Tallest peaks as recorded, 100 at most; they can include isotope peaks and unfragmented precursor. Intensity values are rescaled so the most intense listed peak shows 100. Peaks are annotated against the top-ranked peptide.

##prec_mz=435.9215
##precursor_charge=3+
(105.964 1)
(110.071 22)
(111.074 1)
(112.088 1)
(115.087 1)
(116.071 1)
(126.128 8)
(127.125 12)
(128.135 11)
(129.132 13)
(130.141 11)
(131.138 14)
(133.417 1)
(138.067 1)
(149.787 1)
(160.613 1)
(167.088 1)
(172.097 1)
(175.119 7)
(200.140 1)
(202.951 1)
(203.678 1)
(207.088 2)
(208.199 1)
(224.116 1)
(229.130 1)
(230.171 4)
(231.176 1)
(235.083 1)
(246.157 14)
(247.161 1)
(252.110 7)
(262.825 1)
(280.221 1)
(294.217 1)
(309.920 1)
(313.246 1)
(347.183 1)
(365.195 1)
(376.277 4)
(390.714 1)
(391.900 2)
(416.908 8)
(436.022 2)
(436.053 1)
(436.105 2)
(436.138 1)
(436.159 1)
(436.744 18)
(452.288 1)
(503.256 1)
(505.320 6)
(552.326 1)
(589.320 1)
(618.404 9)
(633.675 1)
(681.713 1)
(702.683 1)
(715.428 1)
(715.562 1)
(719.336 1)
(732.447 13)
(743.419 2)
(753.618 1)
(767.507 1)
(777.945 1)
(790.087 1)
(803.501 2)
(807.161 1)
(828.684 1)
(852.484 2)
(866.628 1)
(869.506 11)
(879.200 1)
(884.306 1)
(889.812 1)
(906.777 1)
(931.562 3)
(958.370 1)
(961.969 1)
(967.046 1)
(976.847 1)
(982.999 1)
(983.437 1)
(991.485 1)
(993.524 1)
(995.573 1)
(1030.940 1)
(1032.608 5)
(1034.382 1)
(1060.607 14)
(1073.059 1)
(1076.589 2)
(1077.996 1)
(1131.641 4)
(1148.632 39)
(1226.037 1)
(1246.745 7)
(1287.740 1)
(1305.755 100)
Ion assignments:
mz,ion
112.088,immonium R-NH3
126.128,reporter
127.125,reporter
128.135,reporter
129.132,reporter
130.141,reporter
131.138,reporter
175.119,y_1
229.130,y_2-NH3
230.171,whole tag
231.176,whole tag isotope
246.157,y_2
247.161,y_2 isotope
294.217,b_1++
503.256,y_4
719.336,y_6
803.501,b_3
931.562,b_4
1032.608,a_5
1060.607,b_5
1131.641,b_6
1305.755,precursor
Ranking:
  (tmt)-K(tmt)SEQEAR	0.95
Formula: C49[13C]8H98N14[15N]2O18
Theoretical neutral mass: 1304.7454 Da
Error: -2.1 ppm
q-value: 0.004
From protein: Calmin (Clmn, Q8C5W0)
Protein positions: 478-484
Precursor neutral mass: 1304.743 Da

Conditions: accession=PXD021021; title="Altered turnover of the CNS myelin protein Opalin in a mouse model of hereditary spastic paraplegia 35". The sample was taken from Mus musculus. Sample conditions: material: brain myelin; mixed conditions: wild type and FA2H knockout at 6, 13 and 17 months. Protease: trypsin. MS used: LTQ Orbitrap Velos. Processing: isotope clusters collapsed and converted to charge 1; other peaks left as measured.